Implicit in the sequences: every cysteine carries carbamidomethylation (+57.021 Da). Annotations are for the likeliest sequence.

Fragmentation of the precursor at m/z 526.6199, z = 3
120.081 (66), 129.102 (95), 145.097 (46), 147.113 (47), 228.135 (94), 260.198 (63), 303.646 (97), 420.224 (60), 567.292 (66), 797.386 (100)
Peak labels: 147.113 = y1 +K | 260.198 = y2 +L | 420.224 = y3 +C | 567.292 = y4 +F | 797.386 = y6 +ET | 228.135 = b2 +LN | 129.102 = y1-H2O | 120.081 = immonium F
Candidates:
1. LNVPMLIETFCLK (confident)
PTMs: only the fixed ones
Elemental formula: C72H120N16O19S2
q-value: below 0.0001
Taxon: Streptococcus mutans
Neutral mass: 1576.838 Da
Order not shown by the fragments: L1-N2, V3-I7, E8-T9

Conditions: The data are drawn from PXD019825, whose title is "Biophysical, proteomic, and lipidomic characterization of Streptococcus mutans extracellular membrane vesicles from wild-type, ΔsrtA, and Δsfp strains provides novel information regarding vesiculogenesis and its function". Organism of origin: Streptococcus mutans serotype C. Experimental condition: material: cytoplasmic membrane; medium: Terleckyj defined medium; genotype: srtA deletion. Digestion protease: trypsin. Acquisition was done on Q Exactive HF.